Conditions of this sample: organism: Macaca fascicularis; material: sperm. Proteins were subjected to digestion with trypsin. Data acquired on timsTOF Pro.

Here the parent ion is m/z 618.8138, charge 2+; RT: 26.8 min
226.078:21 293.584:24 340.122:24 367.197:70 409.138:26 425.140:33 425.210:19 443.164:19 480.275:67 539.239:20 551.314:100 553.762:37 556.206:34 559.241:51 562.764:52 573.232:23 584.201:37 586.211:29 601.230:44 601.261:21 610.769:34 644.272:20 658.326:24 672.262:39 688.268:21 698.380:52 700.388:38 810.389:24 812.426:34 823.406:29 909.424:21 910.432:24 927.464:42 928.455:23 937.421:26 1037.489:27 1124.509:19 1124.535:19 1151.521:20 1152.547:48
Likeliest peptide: LS(-18.01)QNNFALGYK, 85%
Molecular formula: C57H85N15O16
Precursor mass error: -13.6 ppm
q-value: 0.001
Observed mass: 1235.613 Da
Residues whose order the peaks leave open: L1-N4, Y10-K11
Ion assignments: 367.197: y3, 425.210: b4, 480.275: y4, 551.314: y5, 553.762: y10-NH3++, 698.380: y6, 812.426: y7, 909.424: y8-NH3, 910.432: b9-NH3, 927.464: b9, 1037.489: y9-NH3